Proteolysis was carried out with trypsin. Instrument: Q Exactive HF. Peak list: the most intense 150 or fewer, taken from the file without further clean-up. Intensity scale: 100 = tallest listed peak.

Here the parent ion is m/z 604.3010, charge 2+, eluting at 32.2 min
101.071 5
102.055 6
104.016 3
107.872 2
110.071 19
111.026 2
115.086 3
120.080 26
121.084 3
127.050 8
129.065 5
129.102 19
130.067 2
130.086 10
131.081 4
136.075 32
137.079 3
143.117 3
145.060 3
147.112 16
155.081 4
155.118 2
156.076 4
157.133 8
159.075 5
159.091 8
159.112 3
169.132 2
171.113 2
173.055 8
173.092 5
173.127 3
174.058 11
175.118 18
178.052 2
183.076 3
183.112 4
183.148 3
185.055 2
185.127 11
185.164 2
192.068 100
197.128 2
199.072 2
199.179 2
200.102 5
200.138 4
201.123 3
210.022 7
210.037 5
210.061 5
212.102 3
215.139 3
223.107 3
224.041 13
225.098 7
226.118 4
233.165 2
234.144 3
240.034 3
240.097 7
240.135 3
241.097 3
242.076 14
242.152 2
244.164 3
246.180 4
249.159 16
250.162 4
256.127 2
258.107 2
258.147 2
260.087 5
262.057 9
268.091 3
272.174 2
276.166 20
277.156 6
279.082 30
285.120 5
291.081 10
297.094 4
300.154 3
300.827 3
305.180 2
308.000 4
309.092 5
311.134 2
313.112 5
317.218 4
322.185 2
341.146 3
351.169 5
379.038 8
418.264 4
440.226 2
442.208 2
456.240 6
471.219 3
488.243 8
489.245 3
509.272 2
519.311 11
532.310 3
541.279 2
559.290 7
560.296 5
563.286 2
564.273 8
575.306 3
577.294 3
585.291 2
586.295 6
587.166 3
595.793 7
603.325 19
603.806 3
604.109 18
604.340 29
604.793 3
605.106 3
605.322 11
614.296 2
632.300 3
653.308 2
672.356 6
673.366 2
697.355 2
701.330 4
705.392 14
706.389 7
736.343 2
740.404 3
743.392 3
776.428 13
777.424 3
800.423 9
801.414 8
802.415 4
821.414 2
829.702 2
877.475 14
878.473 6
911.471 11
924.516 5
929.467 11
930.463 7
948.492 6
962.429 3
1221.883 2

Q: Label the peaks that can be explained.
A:
- 147.112: y1
- 246.180: y2
- 317.218: y3
- 418.264: y4
- 519.311: y5
- 705.392: y6
- 776.428: y7
- 877.475: y8
- 173.055: b2
- 260.087: b3
- 962.429: b10
- 129.102: y1-18
- 130.086: y1-17
- 509.272: y10-18^2
- 242.076: b3-18
- 313.112: b4-18
- 145.060: a2
- 595.793: precursor-17^2
- 159.091: Imm-W
- 706.389: y6 13C
- 777.424: y7 13C
- 878.473: y8 13C

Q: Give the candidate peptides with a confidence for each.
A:
- GDSATAWTTAVK | 0.99

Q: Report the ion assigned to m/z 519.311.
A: That's y5 at m/z 519.311, in other words the last 5 residues (TTAVK), charge 1+.